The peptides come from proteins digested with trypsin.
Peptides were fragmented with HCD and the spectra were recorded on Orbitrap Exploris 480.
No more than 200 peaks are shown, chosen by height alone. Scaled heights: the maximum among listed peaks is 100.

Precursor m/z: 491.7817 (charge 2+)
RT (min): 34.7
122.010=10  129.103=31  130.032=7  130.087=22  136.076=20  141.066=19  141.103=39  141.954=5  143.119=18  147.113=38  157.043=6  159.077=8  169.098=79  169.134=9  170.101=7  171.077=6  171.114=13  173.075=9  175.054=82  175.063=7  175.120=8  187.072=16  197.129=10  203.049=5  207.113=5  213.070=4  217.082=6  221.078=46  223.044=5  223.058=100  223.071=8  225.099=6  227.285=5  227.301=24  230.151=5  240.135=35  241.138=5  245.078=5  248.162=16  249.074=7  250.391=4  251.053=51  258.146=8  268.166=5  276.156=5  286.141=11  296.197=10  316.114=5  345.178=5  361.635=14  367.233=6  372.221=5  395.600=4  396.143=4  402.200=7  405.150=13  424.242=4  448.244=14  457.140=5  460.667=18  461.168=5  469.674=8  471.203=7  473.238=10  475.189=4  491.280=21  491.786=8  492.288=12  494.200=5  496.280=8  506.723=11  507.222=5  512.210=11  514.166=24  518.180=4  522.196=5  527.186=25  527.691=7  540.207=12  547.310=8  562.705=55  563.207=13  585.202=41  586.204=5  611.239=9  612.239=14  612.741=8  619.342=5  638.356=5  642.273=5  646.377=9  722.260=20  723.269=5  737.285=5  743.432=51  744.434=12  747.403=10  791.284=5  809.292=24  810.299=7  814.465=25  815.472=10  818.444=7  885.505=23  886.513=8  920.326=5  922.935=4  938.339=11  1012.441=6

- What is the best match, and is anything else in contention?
  1) PAAPVVAETK	very strong

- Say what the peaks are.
  147.113 is y1+ | 248.162 is y2+ | 448.244 is y4+ | 547.310 is y5+ | 646.377 is y6+ | 743.432 is y7+ | 372.221 is y7++ | 814.465 is y8+ | 885.505 is y9+ | 169.098 is b2+ | 240.135 is b3+ | 129.103 is y1-H2O+ | 130.087 is y1-NH3+ | 230.151 is y2-H2O+ | 818.444 is b9-H2O+ | 141.103 is a2+ | 491.786 is parent++ | 268.166 is int(APV) | 296.197 is int(PVV) | 367.233 is int(APVV) | 496.280 is int(PVVAE) | 170.101 is b2+ isotope | 241.138 is b3+ isotope | 744.434 is y7+ isotope | 815.472 is y8+ isotope | 886.513 is y9+ isotope

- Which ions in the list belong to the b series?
  b2 and b3.

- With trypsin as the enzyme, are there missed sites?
  None present.

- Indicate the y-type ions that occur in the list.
  y1, y2, y4, y5, y6, y7, y8 and y9.

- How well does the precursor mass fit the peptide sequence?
  The error is -0.7 ppm, given a calculated m/z of 491.7820.